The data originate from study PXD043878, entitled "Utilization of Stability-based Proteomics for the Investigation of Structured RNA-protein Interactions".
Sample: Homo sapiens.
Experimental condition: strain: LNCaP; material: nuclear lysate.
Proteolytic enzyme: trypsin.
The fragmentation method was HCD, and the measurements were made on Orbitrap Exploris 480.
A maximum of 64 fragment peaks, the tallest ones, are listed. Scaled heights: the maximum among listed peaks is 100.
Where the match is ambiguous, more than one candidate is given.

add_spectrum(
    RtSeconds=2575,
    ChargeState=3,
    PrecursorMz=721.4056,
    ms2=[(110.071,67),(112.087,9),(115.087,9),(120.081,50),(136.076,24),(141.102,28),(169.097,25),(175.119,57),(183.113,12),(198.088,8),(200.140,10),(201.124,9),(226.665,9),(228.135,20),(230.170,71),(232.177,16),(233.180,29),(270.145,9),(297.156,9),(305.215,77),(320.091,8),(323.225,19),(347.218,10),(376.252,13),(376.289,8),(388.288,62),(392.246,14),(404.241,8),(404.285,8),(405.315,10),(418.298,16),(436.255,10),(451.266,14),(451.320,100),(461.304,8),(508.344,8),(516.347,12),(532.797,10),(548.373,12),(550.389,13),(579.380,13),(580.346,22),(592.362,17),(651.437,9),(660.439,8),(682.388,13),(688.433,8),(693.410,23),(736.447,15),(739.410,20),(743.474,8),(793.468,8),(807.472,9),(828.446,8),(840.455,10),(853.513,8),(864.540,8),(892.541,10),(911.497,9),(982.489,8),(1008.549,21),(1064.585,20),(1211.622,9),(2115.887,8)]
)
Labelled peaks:
451.320	y1
305.215	tag ion
120.081	imm. F
580.346	b2
1008.549	y7
739.410	y4
682.388	y3
579.380	y2
516.347	b2-CH4SO
347.218	b3 2+
840.455	y5
807.472	b4
270.145	int(PAT)
911.497	y6
743.474	b4-CH4SO
660.439	int(K(+304.21)LN)
404.241	b4 2+
Likeliest peptide: M(+15.99)K(+304.21)LNISFPATGCQK(+304.21)
Conf.: very high
Mods: oxidation on M1, a TMTpro tag on K2 and a TMTpro tag on K14
Calculated monoisotopic mass: 2161.1885 Da
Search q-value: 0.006
From protein: Small ribosomal subunit protein eS6 (RPS6, P62753)
Taxon: Homo sapiens
Measured neutral mass: 2161.195 Da
Order taken from the database: M1-K2, I5-F7